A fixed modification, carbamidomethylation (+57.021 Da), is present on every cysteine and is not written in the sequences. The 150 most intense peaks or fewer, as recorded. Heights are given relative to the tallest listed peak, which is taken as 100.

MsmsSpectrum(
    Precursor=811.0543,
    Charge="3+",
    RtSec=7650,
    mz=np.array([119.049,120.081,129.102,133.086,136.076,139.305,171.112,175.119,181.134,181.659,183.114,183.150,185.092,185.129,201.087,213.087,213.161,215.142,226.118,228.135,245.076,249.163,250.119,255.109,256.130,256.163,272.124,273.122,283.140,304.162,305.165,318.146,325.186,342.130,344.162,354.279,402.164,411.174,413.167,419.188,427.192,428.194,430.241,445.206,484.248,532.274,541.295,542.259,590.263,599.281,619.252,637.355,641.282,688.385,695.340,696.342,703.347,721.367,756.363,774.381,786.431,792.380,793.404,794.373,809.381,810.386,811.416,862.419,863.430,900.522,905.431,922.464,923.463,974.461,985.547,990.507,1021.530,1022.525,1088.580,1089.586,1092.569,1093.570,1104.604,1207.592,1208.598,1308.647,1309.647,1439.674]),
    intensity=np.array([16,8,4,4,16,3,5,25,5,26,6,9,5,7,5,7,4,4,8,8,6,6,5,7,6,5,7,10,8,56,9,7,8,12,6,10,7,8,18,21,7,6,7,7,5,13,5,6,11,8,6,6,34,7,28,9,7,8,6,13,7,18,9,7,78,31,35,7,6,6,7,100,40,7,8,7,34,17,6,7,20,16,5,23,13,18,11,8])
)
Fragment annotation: 175.119 -> y1 +R | 304.162 -> y2 +E | 419.188 -> y3 +D | 532.274 -> y4 +L | 695.340 -> y5 +Y | 809.381 -> y6 +N | 922.464 -> y7 +L | 1021.530 -> y8 +V | 1092.569 -> y9 +A | 1207.592 -> y10 +D | 1308.647 -> y11 +T | 1439.674 -> y12 +M | 273.122 -> b3 +GSQ | 344.162 -> b4 +A | 445.206 -> b5 +T | 792.380 -> b8 +YLA | 402.164 -> y3-NH3 | 905.431 -> y7-NH3 | 255.109 -> b3-H2O | 427.192 -> b5-H2O | 590.263 -> b6-H2O | 703.347 -> b7-H2O | 774.381 -> b8-H2O | 974.461 -> b10-H2O | 171.112 -> internal-AV | 185.129 -> internal-LA | 201.087 -> internal-AE | 213.161 -> internal-VL | 228.135 -> internal-LN | 245.076 -> internal-DE | 272.124 -> internal-AAE | 136.076 -> imm Y | 305.165 -> y2 isotope | 696.342 -> y5 isotope | 810.386 -> y6 isotope | 923.463 -> y7 isotope | 1022.525 -> y8 isotope | 1093.570 -> y9 isotope | 1208.598 -> y10 isotope | 1309.647 -> y11 isotope
Shortlist:
1) GSQATYLAAEMTDAVLNYLDER, very strong, 99%
Mods: none
Calculated mass: 2430.1373 Da
Intensity explained: 64%
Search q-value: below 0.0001
Protein's organism: Mycobacterium tuberculosis
Neutral mass: 2430.141 Da
Order taken from the database: G1-Q3, Y6-A8, A9-E10

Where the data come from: Sample from Mycobacterium tuberculosis H37Rv. Protein cleavage by trypsin. Run on Orbitrap Eclipse.